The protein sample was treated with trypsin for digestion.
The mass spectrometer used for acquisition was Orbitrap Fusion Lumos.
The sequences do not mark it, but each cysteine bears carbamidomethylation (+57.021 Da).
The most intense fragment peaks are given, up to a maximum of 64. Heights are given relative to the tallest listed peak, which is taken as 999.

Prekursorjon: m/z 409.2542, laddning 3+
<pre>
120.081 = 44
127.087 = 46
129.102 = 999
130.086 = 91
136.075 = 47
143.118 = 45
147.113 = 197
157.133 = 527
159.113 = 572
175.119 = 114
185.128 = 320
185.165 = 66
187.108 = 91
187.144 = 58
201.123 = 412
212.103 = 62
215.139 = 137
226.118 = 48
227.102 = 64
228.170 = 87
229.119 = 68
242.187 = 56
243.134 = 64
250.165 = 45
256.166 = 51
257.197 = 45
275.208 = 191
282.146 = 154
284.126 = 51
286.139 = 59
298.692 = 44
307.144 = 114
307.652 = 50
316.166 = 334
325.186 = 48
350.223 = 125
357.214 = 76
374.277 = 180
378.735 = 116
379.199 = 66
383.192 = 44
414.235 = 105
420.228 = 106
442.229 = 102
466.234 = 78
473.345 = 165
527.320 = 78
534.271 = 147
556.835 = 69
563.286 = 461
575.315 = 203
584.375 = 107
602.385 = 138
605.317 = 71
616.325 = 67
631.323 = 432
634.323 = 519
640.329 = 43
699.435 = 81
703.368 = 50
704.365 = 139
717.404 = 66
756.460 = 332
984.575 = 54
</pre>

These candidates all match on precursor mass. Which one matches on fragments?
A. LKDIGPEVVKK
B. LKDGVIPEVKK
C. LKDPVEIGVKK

A
For the b and y ions, the match counts are 14 for A, 8 for B and 7 for C.

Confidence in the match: confident, 99%
Annotated peaks: 129.102 (y1-H2O); 130.086 (y1-NH3); 147.113 (y1); 242.187 (b2); 257.197 (y2-H2O); 275.208 (y2); 284.126 (internal GPE); 286.139 (internal DIG); 350.223 (y6²⁺); 357.214 (b3); 374.277 (y3); 378.735 (y7²⁺); 383.192 (internal DIGP); 414.235 (internal KDIG); 473.345 (y4); 527.320 (b5); 556.835 (y10²⁺); 584.375 (y5-H2O); 602.385 (y5); 699.435 (y6); 756.460 (y7); 984.575 (y9)